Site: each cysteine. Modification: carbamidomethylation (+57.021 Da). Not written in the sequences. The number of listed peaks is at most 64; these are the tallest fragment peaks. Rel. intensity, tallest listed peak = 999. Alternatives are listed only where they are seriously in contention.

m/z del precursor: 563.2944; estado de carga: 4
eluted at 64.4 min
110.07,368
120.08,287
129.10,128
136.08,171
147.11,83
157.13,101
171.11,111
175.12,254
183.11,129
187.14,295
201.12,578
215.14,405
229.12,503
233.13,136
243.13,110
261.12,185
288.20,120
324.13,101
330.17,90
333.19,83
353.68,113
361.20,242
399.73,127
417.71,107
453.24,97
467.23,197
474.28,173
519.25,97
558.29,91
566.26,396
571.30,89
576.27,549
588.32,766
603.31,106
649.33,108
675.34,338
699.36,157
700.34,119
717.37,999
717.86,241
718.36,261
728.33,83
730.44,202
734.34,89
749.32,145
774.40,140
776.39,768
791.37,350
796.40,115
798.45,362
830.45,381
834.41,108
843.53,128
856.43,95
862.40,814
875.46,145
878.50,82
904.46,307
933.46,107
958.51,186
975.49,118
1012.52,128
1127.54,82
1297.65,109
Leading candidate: IDLTPYLHGIDHVTVGGETGR
Confidence: secure
Also possible: nothing close
Chemical formula: C99H156N28O32
Monoisotopic mass: 2249.1440 Da
Precursor mass error: +2.0 ppm
Matched peaks:
110.07,368 = H immonium
120.08,287 = unassigned
129.10,128 = unassigned
136.08,171 = Y immonium
147.11,83 = unassigned
157.13,101 = unassigned
171.11,111 = unassigned
175.12,254 = y1
183.11,129 = unassigned
187.14,295 = unassigned
201.12,578 = a2
215.14,405 = unassigned
229.12,503 = b2
233.13,136 = unassigned
243.13,110 = unassigned
261.12,185 = unassigned
288.20,120 = unassigned
324.13,101 = unassigned
330.17,90 = internal DLT
333.19,83 = y3
353.68,113 = unassigned
361.20,242 = unassigned
399.73,127 = unassigned
417.71,107 = unassigned
453.24,97 = unassigned
467.23,197 = unassigned
474.28,173 = unassigned
519.25,97 = y5
558.29,91 = unassigned
566.26,396 = unassigned
571.30,89 = unassigned
576.27,549 = y6
588.32,766 = unassigned
603.31,106 = y17+++
649.33,108 = y13++
675.34,338 = y7
699.36,157 = unassigned
700.34,119 = unassigned
717.37,999 = unassigned
717.86,241 = y14++
718.36,261 = y14++ iso1
728.33,83 = unassigned
730.44,202 = unassigned
734.34,89 = unassigned
749.32,145 = unassigned
774.40,140 = y15++
776.39,768 = y8
791.37,350 = unassigned
796.40,115 = unassigned
798.45,362 = unassigned
830.45,381 = unassigned
834.41,108 = unassigned
843.53,128 = unassigned
856.43,95 = unassigned
862.40,814 = unassigned
875.46,145 = y9
878.50,82 = unassigned
904.46,307 = y17++
933.46,107 = unassigned
958.51,186 = unassigned
975.49,118 = unassigned
1012.52,128 = y10
1127.54,82 = y11
1297.65,109 = y13

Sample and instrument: Digestion of the proteins employed trypsin. The spectra come from Orbitrap Exploris 480, and fragmentation was by HCD.